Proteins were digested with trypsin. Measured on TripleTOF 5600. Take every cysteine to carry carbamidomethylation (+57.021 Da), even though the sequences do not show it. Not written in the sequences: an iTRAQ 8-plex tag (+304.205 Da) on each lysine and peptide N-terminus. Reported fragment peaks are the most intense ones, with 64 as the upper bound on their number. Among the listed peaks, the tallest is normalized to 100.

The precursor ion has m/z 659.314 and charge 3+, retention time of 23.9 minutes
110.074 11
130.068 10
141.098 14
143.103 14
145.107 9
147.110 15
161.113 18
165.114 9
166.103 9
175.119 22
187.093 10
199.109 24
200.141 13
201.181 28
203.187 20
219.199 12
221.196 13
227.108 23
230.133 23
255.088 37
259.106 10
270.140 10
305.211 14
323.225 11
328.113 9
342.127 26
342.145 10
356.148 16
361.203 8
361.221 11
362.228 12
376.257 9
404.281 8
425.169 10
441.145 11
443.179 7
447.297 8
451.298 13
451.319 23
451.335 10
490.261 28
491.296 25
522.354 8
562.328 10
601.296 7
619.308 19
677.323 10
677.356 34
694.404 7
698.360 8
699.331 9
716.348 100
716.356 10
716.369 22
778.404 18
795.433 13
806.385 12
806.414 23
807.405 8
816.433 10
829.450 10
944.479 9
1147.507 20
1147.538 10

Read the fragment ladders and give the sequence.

The 3+ precursor at m/z 659.314 corresponds to a neutral mass of 1974.920 Da.

We read the y series from the C-terminus, starting from water plus a proton (19.018):
y1 175.119: +156.101 = R
y3 361.221: +186.102 = a gap (could be S + V, in either order)
y4 490.261: +129.040 = E
y5 619.308: +129.047 = E
y6 716.356: +97.048 = P
y7 829.450: +113.094 = L/I
y8 944.479: +115.029 = D
End of the y ladder to MH+: 1031.45 = residues left unassigned

b series, N-terminal residue first, counted from a proton (1.007):
b1 491.296: +490.289 = W with the terminal +304.21
b2 562.328: +71.032 = A
b3 677.356: +115.028 = D
b4 806.385: +129.029 = E
b ion 1147.507: +341.122 = residues left unassigned

Across the two ladders, b 806.385 to the complement of y 944.479: 226.07 = residues left unassigned

That gives WADE(226.07 Da)DLPEE(186.102 Da)R; these steps do not settle the rest. Any L could be I.

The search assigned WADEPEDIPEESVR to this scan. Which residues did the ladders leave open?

Gap 226.07 -> PE (226.095)
Gap 186.102 -> SV (186.100)
Calculated mass 1974.948 Da; observed 1974.920 Da.

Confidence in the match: high, 99%
Ion assignments: 175.119 y(1)+, 361.221 y(3)+, 490.261 y(4)+, 619.308 y(5)+, 716.356 y(6)+, 829.450 y(7)+, 944.479 y(8)+, 491.296 b(1)+, 562.328 b(2)+, 677.356 b(3)+, 806.385 b(4)+, 1147.507 b(7)+, 601.296 y(5)-H2O+, 698.360 y(6)-H2O+, 699.331 y(6)-NH3+, 778.404 a(4)+, 356.148 EPE internal, 443.179 PEES internal, 305.211 tag ion